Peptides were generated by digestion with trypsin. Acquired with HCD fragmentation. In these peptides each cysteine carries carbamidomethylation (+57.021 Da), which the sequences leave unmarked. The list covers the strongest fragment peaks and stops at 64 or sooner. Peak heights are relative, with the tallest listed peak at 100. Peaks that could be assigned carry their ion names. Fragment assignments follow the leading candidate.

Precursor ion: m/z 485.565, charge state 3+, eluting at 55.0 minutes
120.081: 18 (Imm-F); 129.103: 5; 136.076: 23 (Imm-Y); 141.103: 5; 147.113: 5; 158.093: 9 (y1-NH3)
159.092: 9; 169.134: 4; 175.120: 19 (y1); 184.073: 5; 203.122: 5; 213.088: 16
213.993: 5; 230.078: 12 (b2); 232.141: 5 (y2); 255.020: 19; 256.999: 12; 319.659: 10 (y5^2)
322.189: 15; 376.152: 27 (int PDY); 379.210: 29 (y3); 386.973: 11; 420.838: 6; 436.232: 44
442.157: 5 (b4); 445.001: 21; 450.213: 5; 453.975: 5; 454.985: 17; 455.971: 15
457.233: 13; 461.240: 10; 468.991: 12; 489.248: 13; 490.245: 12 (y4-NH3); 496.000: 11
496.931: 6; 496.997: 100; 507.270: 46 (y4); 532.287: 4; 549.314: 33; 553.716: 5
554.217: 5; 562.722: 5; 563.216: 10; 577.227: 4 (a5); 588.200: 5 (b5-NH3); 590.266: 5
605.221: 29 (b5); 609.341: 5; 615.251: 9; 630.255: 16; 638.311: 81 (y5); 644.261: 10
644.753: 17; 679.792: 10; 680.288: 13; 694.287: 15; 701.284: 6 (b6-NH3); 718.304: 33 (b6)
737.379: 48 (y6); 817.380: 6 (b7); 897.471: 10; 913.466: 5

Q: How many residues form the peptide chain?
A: 12 amino acid residues.

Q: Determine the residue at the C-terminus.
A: Arginine, R.

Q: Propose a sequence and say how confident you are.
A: NDPDYIVMQFGR (confidence 99%)